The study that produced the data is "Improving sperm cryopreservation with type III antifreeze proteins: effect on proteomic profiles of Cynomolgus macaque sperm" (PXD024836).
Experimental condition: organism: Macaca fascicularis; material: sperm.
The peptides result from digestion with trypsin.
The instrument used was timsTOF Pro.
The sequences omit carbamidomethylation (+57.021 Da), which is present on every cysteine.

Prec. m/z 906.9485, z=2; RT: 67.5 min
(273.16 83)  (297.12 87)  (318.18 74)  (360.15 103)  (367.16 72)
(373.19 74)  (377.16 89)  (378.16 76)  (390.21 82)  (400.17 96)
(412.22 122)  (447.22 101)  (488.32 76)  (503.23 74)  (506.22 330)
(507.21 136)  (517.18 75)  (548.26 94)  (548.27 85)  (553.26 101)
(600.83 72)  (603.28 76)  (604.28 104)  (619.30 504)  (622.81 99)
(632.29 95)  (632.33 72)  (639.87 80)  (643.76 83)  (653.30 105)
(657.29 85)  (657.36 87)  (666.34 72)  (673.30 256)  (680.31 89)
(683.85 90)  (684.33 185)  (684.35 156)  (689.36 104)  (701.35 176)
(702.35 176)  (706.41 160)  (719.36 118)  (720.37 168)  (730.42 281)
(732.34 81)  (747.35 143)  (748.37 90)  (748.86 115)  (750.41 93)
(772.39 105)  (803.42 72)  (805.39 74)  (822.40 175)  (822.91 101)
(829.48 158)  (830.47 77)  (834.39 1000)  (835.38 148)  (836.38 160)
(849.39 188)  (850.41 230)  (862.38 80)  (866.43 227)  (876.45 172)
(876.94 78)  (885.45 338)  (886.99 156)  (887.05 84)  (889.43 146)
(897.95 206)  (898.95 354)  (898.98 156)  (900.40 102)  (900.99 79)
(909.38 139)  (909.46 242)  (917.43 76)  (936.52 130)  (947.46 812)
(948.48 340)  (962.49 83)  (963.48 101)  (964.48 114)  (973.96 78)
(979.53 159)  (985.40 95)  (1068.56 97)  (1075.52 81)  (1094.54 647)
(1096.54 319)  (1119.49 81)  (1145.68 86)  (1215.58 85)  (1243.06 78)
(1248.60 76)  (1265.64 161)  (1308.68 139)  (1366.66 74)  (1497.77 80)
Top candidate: GIFETK[Carbamyl]FLSQIESDR (confidence 0.90)
Theoretical neutral mass: 1811.9054 Da | Mass error: -12.6 ppm | Bond coverage: 9 of 14 | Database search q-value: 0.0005 | Order not fixed by the main ion series: G1-F3, E12-R15
Fragment ions: 318.18 (b3); 360.15 (y3-NH3); 447.22 (b4); 506.22 (y4); 548.27 (b5); 619.30 (y5); 683.85 (y11^2+); 701.35 (b6-H2O); 702.35 (b6-NH3); 719.36 (b6); 747.35 (y6); 748.37 (y12^2+); 748.86 (y12^2+ iso1); 834.39 (y7); 849.39 (b7-NH3); 866.43 (b7); 897.95 (precursor-H2O^2+); 947.46 (y8); 962.49 (b8-NH3); 979.53 (b8); 1094.54 (y9); 1248.60 (y10-NH3); 1265.64 (y10); 1366.66 (y11)